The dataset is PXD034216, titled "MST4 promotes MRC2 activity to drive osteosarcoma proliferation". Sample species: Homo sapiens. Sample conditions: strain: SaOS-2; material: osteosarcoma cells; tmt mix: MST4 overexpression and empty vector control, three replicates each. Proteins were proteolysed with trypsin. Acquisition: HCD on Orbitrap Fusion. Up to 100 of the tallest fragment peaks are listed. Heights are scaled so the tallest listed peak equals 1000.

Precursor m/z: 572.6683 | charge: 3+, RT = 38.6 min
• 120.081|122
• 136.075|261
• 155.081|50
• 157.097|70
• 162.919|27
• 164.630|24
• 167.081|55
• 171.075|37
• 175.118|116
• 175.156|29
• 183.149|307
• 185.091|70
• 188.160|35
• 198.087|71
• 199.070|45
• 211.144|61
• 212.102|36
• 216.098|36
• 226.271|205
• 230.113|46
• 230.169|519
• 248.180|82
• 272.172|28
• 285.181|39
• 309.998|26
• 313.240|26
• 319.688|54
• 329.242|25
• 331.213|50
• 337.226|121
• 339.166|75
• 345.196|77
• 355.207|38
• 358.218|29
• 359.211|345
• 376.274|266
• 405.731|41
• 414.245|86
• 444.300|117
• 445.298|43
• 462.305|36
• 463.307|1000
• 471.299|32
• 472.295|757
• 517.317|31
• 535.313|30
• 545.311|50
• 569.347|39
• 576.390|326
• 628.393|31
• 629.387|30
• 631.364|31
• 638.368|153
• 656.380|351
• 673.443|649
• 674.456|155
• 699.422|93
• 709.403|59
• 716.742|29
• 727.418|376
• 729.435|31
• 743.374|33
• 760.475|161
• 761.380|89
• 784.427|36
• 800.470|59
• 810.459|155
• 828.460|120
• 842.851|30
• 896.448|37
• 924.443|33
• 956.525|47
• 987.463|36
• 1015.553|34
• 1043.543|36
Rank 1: (tmt)-EIPSATQSPISK(tmt)
Posterior probability: 99%
Other possibilities: none in contention
Modified residues: a TMT 6/10/11-plex tag on the N-terminus and a TMT 6/10/11-plex tag on K12; Monoisotopic mass: 1714.9871 Da; Error: -2.3 ppm; Bonds covered: 11 of 11; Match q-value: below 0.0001; Source protein: Myb-binding protein 1A (MYBBP1A, Q9BQG0); Position in protein: 1156-1167; Organism: Homo sapiens; Order taken from the database: none
Assigned peaks: 463.307 (y2); 472.295 (b2); 673.443 (y4); 230.169 (cleaved tag); 727.418 (b5); 656.380 (b4); 359.211 (b1); 576.390 (y3); 183.149 (internal-IP-CO); 376.274 (y1); 760.475 (y5); 810.459 (b6-H2O); 638.368 (b4-H2O); 337.226 (y4++); 828.460 (b6); 444.300 (a2); 699.422 (a5); 198.087 (internal-QS-H2O); 157.097 (internal-PS-CO); 185.091 (internal-PS); 211.144 (internal-IP); 709.403 (b5-H2O); 800.470 (a6); 167.081 (internal-PS-H2O); 331.213 (a1); 956.525 (b7); 230.113 (internal-TQ); 445.298 (y2-H2O); 569.347 (b3); 216.098 (internal-QS); 1043.543 (b8); 212.102 (internal-TQ-H2O); 1015.553 (a8)